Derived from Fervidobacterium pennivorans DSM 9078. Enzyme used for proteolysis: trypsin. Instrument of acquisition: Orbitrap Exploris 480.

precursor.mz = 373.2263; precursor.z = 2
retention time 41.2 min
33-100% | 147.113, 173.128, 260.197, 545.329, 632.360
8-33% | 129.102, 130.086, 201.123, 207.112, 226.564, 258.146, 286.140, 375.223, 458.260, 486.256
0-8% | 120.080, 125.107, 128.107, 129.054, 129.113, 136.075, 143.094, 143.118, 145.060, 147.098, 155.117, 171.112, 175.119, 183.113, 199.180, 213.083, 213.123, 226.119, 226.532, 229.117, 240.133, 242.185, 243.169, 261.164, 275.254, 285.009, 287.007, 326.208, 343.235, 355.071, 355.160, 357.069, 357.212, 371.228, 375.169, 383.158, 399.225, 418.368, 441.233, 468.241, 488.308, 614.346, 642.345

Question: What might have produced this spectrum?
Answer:
#1 LSGLDIK (high)

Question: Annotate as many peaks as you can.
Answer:
y1: 147.113
y2: 260.197
y3: 375.223
y4: 488.308
y5: 545.329
y6: 632.360
b2: 201.123
b3: 258.146
b4: 371.228
b5: 486.256
y1-H2O: 129.102
y1-NH3: 130.086
y2-H2O: 242.185
y2-NH3: 243.169
y3-H2O: 357.212
y6-H2O: 614.346
b2-H2O: 183.113
b3-H2O: 240.133
b5-H2O: 468.241
a2: 173.128
a4: 343.235
a5: 458.260
internal-GL-CO: 143.118
internal-SG: 145.060
internal-GL: 171.112
internal-LD: 229.117
internal-GLD: 286.140
internal-GLDI: 399.225

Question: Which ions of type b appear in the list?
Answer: b2, b3, b4 and b5.